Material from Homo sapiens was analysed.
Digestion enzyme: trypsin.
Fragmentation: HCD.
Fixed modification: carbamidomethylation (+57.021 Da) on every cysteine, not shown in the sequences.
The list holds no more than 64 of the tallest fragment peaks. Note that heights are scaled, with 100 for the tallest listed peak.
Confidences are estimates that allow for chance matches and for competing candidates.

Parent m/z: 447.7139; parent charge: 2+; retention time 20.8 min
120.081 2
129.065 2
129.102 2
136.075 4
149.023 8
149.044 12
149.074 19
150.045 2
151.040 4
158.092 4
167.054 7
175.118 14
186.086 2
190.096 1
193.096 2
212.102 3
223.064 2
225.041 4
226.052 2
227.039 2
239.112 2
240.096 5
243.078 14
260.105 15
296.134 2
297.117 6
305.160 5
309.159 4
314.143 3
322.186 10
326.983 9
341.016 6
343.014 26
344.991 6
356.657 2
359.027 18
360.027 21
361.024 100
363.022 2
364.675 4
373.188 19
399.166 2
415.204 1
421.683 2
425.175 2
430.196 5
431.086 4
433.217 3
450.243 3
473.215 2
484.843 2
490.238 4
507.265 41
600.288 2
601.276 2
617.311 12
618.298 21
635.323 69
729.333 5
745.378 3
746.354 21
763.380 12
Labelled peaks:
635.323,y5
507.265,y4
746.354,y6-NH3
618.298,y5-NH3
260.105,b2
243.078,b2-NH3
175.118,y1
763.380,y6
322.186,y2
305.160,y2-NH3
490.238,y4-NH3
158.092,y1-NH3
314.143,int(QQG)
450.243,y3
433.217,y3-NH3
186.086,int(QG)
120.081,imm. F
Peptide candidates:
* MQQGQFR, probability 0.99
Calculated monoisotopic mass: 893.4178 Da | Explained intensity: 41% | Backbone bonds with an ion: 6 of 6 | Protein's organism: Homo sapiens | Precursor neutral mass: 893.413 Da